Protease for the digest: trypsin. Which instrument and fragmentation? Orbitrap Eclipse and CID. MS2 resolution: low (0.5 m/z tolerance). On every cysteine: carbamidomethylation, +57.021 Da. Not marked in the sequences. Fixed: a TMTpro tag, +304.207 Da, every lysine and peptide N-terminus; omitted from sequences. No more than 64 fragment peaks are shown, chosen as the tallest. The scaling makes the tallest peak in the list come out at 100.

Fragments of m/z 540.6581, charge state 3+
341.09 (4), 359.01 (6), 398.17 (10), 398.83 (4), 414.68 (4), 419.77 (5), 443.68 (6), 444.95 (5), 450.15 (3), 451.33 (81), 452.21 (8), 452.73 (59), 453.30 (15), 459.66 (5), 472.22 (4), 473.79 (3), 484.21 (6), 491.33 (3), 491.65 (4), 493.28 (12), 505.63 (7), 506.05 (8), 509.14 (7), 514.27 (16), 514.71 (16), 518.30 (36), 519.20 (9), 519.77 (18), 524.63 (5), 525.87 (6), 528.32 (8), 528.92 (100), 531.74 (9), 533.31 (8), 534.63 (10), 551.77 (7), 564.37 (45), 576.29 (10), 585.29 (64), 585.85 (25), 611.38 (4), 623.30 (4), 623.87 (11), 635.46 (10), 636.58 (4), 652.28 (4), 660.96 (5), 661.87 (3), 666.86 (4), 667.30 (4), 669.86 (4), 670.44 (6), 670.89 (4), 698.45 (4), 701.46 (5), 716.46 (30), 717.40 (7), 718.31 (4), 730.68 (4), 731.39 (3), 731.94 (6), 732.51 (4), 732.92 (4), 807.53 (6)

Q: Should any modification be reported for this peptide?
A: Modifications to report: none.

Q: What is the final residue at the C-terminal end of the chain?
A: That is lysine (K).

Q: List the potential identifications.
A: GGVPTPGDALK, probability 0.99

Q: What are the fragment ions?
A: 528.92 -> b9^2+, 451.33 -> y1, 585.29 -> b10^2+, 452.73 -> y6^2+, 564.37 -> y2, 518.30 -> b3, 716.46 -> b5, 519.77 -> b9-18^2+, 493.28 -> b8^2+, 576.29 -> b10-18^2+, 635.46 -> y3, 534.63 -> prec-18^3+, 519.20 -> b3 isotope, 452.21 -> y1 isotope, 717.40 -> b5 isotope, 807.53 -> y5, 636.58 -> y3 isotope, 732.51 -> y4-18

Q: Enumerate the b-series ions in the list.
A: b3, b5, b8, b9 and b10.

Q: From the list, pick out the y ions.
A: y1, y2, y3, y5 and y6.

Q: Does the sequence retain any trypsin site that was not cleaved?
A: No missed sites.